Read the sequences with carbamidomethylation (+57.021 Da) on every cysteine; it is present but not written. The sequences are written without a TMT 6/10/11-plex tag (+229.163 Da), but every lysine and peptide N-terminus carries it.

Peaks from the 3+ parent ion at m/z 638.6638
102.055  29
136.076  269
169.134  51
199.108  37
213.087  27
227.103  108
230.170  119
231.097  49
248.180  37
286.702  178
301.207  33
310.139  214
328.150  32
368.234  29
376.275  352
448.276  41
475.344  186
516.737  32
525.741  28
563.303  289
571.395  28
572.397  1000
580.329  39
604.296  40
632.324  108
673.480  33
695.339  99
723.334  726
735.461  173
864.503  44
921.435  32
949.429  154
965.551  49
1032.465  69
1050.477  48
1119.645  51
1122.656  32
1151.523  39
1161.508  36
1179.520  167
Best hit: AFDCPETEYPVK
Assignment confidence: 99%
Modified residues: only the fixed ones
Theoretical neutral mass: 1912.9646 Da
Share of listed intensity explained: 91%
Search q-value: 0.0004
Taxon: Homo sapiens
Neutral mass: 1912.970 Da
Residues the ladder does not order: P5-E6
Assignments: Imm-E at 102.055, Imm-Y at 136.076, int PE-CO at 199.108, int ET-H2O at 213.087, int PE at 227.103, cleaved tag at 230.170, int ET at 231.097, y3²⁺ at 286.702, b1 at 301.207, int PET-H2O at 310.139, int PET at 328.150, y4²⁺ at 368.234, y1 at 376.275, b2 at 448.276, y2 at 475.344, b3 at 563.303, y3 at 572.397, a4 at 695.339, b4 at 723.334, y4 at 735.461, y5 at 864.503, a6 at 921.435, b6 at 949.429, y6 at 965.551, b7-H2O at 1032.465, b7 at 1050.477, a8 at 1151.523, b8-H2O at 1161.508, b8 at 1179.520

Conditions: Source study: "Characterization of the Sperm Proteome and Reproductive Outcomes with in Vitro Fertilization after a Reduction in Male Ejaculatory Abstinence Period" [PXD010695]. Species of origin: Homo sapiens. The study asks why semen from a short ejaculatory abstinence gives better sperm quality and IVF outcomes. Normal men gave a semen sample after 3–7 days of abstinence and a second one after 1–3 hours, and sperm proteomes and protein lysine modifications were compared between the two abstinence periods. Proteins were proteolysed with trypsin. These are HCD spectra acquired on Orbitrap Fusion.